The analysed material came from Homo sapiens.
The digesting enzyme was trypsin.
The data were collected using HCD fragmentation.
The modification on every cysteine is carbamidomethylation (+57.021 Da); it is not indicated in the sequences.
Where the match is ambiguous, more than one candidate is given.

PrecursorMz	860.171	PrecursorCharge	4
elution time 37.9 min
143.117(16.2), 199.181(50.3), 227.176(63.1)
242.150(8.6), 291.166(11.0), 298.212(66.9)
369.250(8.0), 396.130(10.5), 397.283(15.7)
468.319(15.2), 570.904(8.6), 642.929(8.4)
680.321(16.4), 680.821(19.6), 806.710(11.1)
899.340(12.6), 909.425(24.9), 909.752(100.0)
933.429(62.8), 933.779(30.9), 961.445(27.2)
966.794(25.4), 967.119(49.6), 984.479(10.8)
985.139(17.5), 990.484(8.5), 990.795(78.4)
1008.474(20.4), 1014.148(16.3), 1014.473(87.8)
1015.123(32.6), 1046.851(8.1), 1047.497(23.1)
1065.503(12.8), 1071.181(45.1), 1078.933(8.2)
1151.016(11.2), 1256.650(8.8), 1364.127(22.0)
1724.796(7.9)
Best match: LLAVAATAPPDAPNREEVFDERAANFEN[Deamidated]HSGK
Certainty: 0.30
Alternative assignments: LLAVAATAPPDAPN[Deamidated]REEVFDERAANFENHSGK, probability 0.30; LLAVAATAPPDAPNREEVFDERAAN[Deamidated]FENHSGK, probability 0.25
Same sequence; the site is what is uncertain.
Protein: Vinculin (VCL, P18206)
Residues: 608-639
Species: Homo sapiens
Neutral mass: 3436.655 Da
Ion assignments (first sequence): 199.181 is a2; 227.176 is b2; 242.150 is AVA internal; 291.166 is y3; 298.212 is b3; 397.283 is b4; 468.319 is b5; 680.821 is y12++; 806.710 is y21+++; 909.752 is y24+++; 933.429 is y25+++; 967.119 is y26+++; 990.795 is y27+++; 1014.473 is y28+++; 1047.497 is y29+++; 1071.181 is y30+++; 1364.127 is y24++